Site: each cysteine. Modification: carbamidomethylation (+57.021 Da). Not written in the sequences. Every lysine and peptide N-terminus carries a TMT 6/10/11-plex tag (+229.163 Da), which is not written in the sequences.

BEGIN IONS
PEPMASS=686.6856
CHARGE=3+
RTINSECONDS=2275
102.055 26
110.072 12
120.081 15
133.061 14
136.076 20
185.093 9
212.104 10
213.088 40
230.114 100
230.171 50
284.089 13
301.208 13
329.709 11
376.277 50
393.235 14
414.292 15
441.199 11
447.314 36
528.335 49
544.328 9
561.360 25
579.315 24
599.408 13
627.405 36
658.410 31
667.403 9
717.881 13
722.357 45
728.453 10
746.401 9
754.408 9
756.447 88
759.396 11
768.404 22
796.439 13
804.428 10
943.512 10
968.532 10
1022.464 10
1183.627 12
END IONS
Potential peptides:
1) ALNVEPDGTGLTCSLAPN, confident, 99%
Chemical formula: C84[13C]4H145N22[15N]O31S
Theoretical neutral mass: 2057.0302 Da
Error: +2.3 ppm
Neutral mass: 2057.035 Da
Identified fragments: y1 133.061; y2 230.114; b1 301.208; b2 414.292; b3 528.335; b4 627.405; b5 756.447; b7 968.532; b10 1183.627; y2-H2O 212.104; y2-NH3 213.088; a4 599.408; a5 728.453; VEPD internal 441.199; immonium E 102.055; intact tag 230.171

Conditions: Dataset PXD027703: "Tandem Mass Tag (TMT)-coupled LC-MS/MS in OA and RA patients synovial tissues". Organism of origin: Homo sapiens. The proteins had been digested by trypsin. Spectra from Q Exactive, fragmentation method HCD.